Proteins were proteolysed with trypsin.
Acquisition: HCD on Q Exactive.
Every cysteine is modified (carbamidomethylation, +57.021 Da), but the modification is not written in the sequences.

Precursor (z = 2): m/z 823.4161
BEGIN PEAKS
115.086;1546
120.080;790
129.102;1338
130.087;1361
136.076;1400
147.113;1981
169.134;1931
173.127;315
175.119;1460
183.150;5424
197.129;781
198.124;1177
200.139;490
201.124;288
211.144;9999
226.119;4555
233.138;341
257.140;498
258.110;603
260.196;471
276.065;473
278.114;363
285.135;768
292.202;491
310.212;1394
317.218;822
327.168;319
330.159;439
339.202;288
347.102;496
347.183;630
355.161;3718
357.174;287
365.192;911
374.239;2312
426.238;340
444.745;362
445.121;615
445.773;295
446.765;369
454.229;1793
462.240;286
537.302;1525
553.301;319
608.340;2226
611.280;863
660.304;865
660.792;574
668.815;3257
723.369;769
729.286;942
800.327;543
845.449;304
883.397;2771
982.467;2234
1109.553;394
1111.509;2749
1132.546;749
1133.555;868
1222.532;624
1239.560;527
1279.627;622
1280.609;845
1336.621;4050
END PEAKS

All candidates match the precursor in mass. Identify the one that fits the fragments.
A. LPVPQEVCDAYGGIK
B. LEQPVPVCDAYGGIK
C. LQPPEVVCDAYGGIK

The answer is A. Looking at matched b and y ions, we get 15 for A, 9 for B and 10 for C.

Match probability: 99%
Matched peaks: y1 (147.113), y2 (260.196), y3 (317.218), y4 (374.239), y5 (537.302), y6 (608.340), y7 (723.369), y8 (883.397), y9 (982.467), y10 (1111.509), y11 (1239.560), y12 (1336.621), y12²⁺ (668.815), b2 (211.144), b3 (310.212), y1-H2O (129.102), y1-NH3 (130.087), y11-NH3 (1222.532), y11-H2O²⁺ (611.280), y12-NH3²⁺ (660.304), b3-H2O (292.202), a2 (183.150), int PV-CO (169.134), int PV (197.129), int PQ-CO (198.124), int PQ (226.119), int QE (258.110), int CD (276.065), int YGG (278.114), int CDA (347.102), int PQE (355.161), int QEV (357.174), int VPQE (454.229), int PQEVCD (729.286), immonium Y (136.076)